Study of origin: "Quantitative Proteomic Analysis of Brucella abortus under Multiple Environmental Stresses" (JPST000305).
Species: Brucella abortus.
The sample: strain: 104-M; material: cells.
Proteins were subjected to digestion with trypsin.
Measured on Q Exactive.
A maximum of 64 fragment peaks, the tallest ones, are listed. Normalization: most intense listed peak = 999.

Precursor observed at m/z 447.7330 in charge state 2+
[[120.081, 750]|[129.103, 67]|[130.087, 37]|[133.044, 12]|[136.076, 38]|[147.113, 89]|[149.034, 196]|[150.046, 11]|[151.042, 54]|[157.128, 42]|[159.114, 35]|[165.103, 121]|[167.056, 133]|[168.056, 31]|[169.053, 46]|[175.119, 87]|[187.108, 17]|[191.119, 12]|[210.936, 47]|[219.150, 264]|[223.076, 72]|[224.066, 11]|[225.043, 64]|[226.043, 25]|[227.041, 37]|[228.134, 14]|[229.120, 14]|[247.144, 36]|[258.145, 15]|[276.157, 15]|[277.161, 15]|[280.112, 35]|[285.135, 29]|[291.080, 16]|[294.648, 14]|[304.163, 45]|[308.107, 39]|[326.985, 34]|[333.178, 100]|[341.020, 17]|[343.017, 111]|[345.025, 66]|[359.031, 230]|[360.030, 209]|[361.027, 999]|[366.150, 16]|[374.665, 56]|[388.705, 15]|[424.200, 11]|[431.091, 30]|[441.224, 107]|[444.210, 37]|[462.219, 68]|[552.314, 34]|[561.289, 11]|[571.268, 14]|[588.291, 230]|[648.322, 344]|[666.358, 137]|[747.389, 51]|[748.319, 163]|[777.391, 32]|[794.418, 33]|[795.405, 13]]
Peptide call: FVSVEGEK
Confidence: firm, 99%
Mods: none
Formula: C40H63N9O14
Calculated monoisotopic mass: 893.4494 Da
Precursor mass error: +2.2 ppm
Intensity explained: 33%
Backbone bonds with an ion: 7 of 7
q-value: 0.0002
Matched peaks: 120.08 is immonium F, 129.10 is y1-H2O+, 130.09 is y1-NH3+, 147.11 is y1+, 219.15 is a2+, 247.14 is b2+, 258.15 is y2-H2O+, 276.16 is y2+, 333.18 is y3+, 444.21 is y4-H2O+, 462.22 is y4+, 561.29 is y5+, 648.32 is y6+, 747.39 is y7+